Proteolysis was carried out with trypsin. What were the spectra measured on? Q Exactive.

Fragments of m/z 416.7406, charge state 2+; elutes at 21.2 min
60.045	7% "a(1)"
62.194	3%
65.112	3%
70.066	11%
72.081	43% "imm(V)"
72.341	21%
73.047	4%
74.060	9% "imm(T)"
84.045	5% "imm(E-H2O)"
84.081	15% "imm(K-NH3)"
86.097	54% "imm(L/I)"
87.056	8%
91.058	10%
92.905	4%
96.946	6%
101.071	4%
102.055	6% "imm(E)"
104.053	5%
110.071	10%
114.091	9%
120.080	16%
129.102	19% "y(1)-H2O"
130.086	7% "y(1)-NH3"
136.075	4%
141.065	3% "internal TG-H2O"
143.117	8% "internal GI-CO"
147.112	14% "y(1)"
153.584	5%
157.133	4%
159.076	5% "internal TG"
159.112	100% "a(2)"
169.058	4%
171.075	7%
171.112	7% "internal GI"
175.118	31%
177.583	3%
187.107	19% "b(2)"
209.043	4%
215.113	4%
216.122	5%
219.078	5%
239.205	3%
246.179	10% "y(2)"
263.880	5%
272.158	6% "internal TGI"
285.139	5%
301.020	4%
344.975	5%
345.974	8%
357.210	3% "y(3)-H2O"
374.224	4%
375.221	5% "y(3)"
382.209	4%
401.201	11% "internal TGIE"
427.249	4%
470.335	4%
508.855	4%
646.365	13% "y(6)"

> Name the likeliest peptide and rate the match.
SVTGIEVK
Confidence: 0.90

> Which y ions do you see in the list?
y1, y2, y3 and y6.

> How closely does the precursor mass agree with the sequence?
With a calculated m/z of 416.7424, the error comes to -4.2 ppm.

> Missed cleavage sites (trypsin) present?
No site was missed.

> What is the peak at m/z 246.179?
m/z 246.179: y(2), the last 2 residues (VK), charge 1+.